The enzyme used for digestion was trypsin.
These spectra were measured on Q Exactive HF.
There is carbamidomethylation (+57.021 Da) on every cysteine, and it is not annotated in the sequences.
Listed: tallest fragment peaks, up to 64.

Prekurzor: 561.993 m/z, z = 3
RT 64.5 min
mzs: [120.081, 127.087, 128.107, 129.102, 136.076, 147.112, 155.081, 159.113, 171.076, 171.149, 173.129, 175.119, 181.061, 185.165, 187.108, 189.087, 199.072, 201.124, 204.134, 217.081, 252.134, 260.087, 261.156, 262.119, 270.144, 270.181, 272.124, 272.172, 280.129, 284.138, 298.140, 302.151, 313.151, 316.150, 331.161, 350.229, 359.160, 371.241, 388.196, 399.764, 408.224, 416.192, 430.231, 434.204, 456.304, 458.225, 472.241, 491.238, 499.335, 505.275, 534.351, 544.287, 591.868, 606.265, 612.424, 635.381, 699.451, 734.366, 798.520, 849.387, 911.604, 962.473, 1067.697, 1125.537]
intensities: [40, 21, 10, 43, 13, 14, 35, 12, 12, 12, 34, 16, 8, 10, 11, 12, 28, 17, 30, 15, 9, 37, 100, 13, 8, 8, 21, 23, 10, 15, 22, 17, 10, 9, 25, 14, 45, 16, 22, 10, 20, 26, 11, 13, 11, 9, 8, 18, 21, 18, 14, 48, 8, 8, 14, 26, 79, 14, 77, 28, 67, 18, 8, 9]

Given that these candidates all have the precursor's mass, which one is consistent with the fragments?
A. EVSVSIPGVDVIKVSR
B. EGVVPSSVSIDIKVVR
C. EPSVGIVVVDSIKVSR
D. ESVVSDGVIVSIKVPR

Choice D (ESVVSDGVIVSIKVPR). Matching b and y ions: 4 for A, 1 for B, 1 for C and 17 for D.

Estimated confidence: 99%
Peak labels:
175.119: y1
272.172: y2
371.241: y3
499.335: y4
612.424: y5
699.451: y6
350.229: y6^2
798.520: y7
399.764: y7^2
911.604: y8
456.304: y8^2
1067.697: y10
534.351: y10^2
591.868: y11^2
635.381: y12^2
217.081: b2
316.150: b3
199.072: b2-H2O
298.140: b3-H2O
189.087: a2
260.087: int(SDG)
270.181: int(GVI)
272.124: int(DGV)